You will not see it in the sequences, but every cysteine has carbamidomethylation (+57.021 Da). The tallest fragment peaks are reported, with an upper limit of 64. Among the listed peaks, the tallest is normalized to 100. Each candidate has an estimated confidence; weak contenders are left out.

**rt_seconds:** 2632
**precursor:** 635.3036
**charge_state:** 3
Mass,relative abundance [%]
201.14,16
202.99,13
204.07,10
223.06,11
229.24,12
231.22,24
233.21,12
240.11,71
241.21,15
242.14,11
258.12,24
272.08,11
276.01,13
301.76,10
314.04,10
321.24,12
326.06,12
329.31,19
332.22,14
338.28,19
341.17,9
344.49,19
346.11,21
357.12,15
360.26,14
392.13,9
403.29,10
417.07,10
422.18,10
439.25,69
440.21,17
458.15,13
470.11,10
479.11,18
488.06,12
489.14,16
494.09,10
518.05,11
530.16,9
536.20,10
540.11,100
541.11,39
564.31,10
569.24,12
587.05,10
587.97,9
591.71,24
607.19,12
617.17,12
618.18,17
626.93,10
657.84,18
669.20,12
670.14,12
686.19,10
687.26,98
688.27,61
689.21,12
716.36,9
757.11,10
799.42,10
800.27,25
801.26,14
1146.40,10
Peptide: GTVVTETADDDLFTTYR (prob. 99%)
Modified residues: none
Molecular formula: C82H126N20O32
Intensity explained: 42%
Bond coverage: 9 of 16
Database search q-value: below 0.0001
Protein's organism: Bacillus subtilis
Precursor neutral mass: 1902.889 Da
Interpreted peaks: 338.28 is y2, 439.25 is y3, 540.11 is y4, 687.26 is y5, 800.27 is y6, 258.12 is b3, 357.12 is b4, 458.15 is b5, 587.05 is b6, 240.11 is b3-18, 569.24 is b6-18, 541.11 is y4 isotope, 801.26 is y6 isotope

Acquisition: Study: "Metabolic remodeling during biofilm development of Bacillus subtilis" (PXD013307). The sample derives from Bacillus subtilis subsp. subtilis NCIB 3610 = ATCC 6051 = DSM 10. Conditions of this sample: strain: NCIB 3610; material: pellicle biofilm cells; time: 32 h. Protease: trypsin. Method used for fragmentation: HCD. Fragment tolerance: 0.5 m/z.